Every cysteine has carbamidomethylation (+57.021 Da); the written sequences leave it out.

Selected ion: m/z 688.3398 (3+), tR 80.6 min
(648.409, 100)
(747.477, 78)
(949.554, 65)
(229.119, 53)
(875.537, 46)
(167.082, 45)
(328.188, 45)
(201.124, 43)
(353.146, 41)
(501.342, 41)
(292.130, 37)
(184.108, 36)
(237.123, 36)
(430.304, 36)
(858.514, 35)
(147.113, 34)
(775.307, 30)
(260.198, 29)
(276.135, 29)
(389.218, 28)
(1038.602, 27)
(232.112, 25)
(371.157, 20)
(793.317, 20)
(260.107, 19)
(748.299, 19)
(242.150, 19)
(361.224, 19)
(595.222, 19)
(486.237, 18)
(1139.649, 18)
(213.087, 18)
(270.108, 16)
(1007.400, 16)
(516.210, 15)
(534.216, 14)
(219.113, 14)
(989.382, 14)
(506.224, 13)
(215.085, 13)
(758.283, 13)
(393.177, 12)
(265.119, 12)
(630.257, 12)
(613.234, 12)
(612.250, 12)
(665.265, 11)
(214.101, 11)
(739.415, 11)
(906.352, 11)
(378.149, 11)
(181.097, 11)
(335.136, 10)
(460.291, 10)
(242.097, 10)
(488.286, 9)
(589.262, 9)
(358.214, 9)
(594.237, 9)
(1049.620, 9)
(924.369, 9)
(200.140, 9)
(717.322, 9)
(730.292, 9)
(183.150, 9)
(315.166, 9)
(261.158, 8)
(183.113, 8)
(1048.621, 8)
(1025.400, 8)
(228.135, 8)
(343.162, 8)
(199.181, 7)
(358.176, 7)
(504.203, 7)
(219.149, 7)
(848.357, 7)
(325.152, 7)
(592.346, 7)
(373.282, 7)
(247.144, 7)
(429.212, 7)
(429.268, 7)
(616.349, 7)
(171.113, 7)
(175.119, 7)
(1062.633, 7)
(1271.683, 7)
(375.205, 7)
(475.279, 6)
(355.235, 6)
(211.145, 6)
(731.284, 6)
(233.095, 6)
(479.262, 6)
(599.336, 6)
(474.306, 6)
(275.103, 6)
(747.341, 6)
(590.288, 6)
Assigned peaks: y1+ at 147.113 | a2+ at 232.112 | b2-H2O+ at 242.097 | int(AGL) at 242.150 | b2+ at 260.107 | y2+ at 260.198 | int(PDG) at 270.108 | int(FAG) at 276.135 | int(AGLI) at 355.235 | int(PDGT) at 371.157 | y3+ at 373.282 | int(QVF) at 375.205 | int(FAGL) at 389.218 | int(TYQ) at 393.177 | y4+ at 430.304 | y5+ at 501.342 | b6-H2O+ at 612.250 | b6-NH3+ at 613.234 | b6+ at 630.257 | y6+ at 648.409 | int(PDGTYM) at 665.265 | y7+ at 747.477 | b7-H2O+ at 775.307 | b7+ at 793.317 | y8-NH3+ at 858.514 | y8+ at 875.537 | b8-H2O+ at 906.352 | b8+ at 924.369 | b9-H2O+ at 1007.400 | b9+ at 1025.400 | y9+ at 1038.602 | y10+ at 1139.649
Best hit: QMPDGTYMTYQVFAGLIK [very high]
Mods: none
Monoisotopic mass: 2061.9904 Da
Explained intensity: 45%
Backbone bonds with an ion: 13 of 17
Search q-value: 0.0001

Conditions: The peptides come from proteins digested with trypsin. The spectra were recorded with HCD fragmentation.